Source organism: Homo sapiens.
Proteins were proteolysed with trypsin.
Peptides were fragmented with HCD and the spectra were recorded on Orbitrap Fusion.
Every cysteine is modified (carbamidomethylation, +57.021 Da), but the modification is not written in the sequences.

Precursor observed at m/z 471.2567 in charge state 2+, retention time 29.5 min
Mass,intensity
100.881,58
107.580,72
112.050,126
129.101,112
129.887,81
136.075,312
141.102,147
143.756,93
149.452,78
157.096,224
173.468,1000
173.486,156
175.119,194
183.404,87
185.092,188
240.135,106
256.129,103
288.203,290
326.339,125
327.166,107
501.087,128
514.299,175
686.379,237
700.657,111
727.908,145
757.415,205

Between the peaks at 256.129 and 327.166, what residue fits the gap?
Delta = 71.037; match: alanine (A) (residue mass 71.037).

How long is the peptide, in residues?
Number of residues: 9.

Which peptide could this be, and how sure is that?
SPAATPEIR
Confidence in the match: 0.99

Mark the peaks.
- 175.12: y(1)
- 288.20: y(2)
- 514.30: y(4)
- 686.38: y(6)
- 757.42: y(7)
- 185.09: b(2)
- 256.13: b(3)
- 327.17: b(4)
- 157.10: a(2)
- 240.14: internal-PAA

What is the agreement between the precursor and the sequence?
From the calculated m/z, 471.2562, an error of +1.1 ppm follows.